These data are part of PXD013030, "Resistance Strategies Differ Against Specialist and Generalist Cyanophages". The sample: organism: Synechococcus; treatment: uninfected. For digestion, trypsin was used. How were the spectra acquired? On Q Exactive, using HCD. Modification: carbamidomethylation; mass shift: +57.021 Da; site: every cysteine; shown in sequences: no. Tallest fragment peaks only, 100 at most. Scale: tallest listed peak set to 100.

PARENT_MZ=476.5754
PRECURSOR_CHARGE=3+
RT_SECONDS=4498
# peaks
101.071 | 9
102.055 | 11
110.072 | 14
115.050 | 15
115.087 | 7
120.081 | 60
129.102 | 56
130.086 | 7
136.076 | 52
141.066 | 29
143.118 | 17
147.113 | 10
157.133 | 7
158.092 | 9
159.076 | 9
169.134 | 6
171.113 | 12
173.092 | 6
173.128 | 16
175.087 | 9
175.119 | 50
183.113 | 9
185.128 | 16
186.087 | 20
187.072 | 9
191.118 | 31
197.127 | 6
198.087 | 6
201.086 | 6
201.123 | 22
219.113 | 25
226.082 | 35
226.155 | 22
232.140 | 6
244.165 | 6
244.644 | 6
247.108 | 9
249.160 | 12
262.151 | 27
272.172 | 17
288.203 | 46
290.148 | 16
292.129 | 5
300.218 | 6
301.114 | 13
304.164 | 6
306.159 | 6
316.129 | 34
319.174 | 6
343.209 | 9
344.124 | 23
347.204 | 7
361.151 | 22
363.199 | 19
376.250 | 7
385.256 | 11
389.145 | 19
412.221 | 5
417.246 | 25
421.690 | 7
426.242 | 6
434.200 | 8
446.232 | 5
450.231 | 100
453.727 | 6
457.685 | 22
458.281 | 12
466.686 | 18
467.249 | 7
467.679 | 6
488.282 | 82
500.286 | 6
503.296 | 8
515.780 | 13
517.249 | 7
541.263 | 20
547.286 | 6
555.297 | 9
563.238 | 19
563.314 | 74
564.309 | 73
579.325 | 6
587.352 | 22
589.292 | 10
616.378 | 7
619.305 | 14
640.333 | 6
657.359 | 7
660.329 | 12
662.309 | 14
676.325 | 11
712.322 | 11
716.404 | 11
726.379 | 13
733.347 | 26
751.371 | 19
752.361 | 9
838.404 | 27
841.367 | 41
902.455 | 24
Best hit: GGADPKGEEVAELR (0.99)
Formula: C59H98N18O23; Precursor error: -0.6 ppm; Intensity explained: 28%; Cleavages seen: 11 of 13; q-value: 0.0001; Residues whose order the peaks leave open: G7-E8
Peak labels:
| m/z | ion |
|---|---|
| 102.055 | Imm-E |
| 115.050 | b2 |
| 158.092 | a3 |
| 175.119 | y1 |
| 186.087 | b3 |
| 244.644 | y4²⁺ |
| 288.203 | y2 |
| 301.114 | b4 |
| 412.221 | int(ADPK) |
| 417.246 | y3 |
| 488.282 | y4 |
| 515.780 | y9²⁺ |
| 541.263 | int(PKGEE) |
| 555.297 | y10-H2O²⁺ |
| 564.309 | y10²⁺ |
| 587.352 | y5 |
| 640.333 | int(PKGEEV) |
| 712.322 | b8 |
| 841.367 | b9 |
| 902.455 | y8 |
Further peaks fit a co-eluting peptide: AFAVEGDSR (2+), giving b2 219.113, y2 262.151, b3 290.148, y4 434.200, y5 563.238, y6 662.309, y7 733.347